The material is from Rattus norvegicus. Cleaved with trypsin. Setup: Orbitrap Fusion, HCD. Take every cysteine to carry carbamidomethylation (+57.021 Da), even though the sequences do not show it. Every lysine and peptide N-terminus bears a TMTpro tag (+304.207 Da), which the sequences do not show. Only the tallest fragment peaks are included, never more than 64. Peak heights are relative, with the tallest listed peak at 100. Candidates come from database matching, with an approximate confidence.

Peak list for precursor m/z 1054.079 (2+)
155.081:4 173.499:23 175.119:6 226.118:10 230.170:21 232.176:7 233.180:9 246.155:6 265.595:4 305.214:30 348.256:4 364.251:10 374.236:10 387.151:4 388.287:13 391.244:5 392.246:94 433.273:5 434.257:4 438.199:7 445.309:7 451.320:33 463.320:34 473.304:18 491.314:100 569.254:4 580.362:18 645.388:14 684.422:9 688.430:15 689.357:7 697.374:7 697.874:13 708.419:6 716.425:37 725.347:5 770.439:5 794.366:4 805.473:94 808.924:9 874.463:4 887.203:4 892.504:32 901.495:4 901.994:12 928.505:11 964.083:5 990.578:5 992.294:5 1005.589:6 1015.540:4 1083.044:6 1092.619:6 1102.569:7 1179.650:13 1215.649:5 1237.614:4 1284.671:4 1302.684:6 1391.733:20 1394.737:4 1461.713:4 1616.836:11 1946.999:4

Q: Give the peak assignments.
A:
- y1, 451.320
- y2, 580.362
- y3, 708.419
- y4, 805.473
- y5, 892.504
- y6, 1005.589
- y7, 1092.619
- y8, 1179.650
- y10, 1391.733
- y13, 1616.836
- y13^2, 808.924
- b1, 392.246
- b2, 491.314
- b4, 645.388
- b5, 716.425
- b7, 928.505
- b8, 1015.540
- b9, 1102.569
- b10, 1215.649
- b11, 1302.684
- b2-H2O, 473.304
- b11-H2O, 1284.671
- a1, 364.251
- a2, 463.320
- a5, 688.430
- int. PG, 155.081
- int. PQ, 226.118
- int. PDSS, 387.151
- int. PGAPD, 438.199
- cleaved tag, 305.214

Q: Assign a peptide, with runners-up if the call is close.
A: SVPGAPDSSLSPQEK
P(correct): 99%

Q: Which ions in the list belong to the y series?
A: y1, y2, y3, y4, y5, y6, y7, y8, y10 and y13.

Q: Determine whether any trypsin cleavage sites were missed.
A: The peptide contains none.

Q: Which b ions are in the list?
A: b1, b2, b4, b5, b7, b8, b9, b10 and b11.